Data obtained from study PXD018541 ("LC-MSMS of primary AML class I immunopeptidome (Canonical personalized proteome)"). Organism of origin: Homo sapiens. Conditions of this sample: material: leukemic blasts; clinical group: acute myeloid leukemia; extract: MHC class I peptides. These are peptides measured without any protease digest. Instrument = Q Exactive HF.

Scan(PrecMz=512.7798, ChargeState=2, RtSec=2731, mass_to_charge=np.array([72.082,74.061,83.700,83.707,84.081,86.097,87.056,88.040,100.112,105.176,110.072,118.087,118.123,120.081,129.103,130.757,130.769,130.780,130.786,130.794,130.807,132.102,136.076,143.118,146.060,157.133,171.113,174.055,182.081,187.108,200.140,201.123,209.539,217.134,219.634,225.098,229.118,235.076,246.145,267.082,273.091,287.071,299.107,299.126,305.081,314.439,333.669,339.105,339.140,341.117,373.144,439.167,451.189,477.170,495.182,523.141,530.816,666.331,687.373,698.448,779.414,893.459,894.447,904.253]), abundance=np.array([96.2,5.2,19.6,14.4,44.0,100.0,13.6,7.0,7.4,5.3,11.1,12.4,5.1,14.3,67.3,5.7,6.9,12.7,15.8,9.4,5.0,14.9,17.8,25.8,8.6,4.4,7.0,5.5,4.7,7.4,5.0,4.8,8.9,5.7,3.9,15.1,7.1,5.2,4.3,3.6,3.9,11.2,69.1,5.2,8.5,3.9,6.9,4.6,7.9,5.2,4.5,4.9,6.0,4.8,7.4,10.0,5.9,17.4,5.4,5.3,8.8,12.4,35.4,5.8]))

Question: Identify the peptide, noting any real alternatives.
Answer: SHIRGDINI [near certain]

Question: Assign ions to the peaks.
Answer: Imm-L/I = 86.097, b6 = 666.331, b2 = 225.098, y1 = 132.102, Imm-N = 87.056, b8 = 893.459, Imm-H = 110.072, b7 = 779.414, y2-NH3 = 229.118, Imm-D = 88.040, b6++ = 333.669, y6 = 687.373, y2 = 246.145